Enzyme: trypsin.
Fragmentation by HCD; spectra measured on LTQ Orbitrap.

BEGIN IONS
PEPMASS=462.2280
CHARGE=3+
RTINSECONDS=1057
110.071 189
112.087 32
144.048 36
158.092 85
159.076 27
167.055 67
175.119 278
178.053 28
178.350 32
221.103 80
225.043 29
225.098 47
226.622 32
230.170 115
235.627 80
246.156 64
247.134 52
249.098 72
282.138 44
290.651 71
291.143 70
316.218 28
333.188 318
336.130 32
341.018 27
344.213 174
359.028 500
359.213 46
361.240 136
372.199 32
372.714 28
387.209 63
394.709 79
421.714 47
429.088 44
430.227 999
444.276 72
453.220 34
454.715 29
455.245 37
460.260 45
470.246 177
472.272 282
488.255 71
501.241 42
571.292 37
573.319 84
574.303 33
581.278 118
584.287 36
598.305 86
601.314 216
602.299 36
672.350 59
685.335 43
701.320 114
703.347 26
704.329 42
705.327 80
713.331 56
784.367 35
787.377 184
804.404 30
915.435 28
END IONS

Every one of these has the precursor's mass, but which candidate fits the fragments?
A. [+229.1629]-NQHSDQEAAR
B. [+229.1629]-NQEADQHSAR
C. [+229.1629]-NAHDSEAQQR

Option B. Count of matched b and y ions: 5 for A, 14 for B and 2 for C.

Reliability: 0.99
Fragment annotation:
333.188	y3+
472.272	b2+
175.119	y1+
601.314	b3+
110.071	imm(H)
787.377	b5+
470.246	y4+
344.213	b1+
581.278	y5-NH3+
230.170	tag ion
598.305	y5+
158.092	y1-NH3+
573.319	a3+
235.627	y4++
444.276	a2+
290.651	y5-H2O++
291.143	y5-NH3++
246.156	y2+
672.350	b4+
713.331	y6+
225.098	int HS
455.245	b2-NH3+
584.287	b3-NH3+
784.367	y7+
453.220	y4-NH3+
226.622	y4-H2O++
112.087	imm(R-NH3)
316.218	a1+
915.435	b6+
159.076	int SA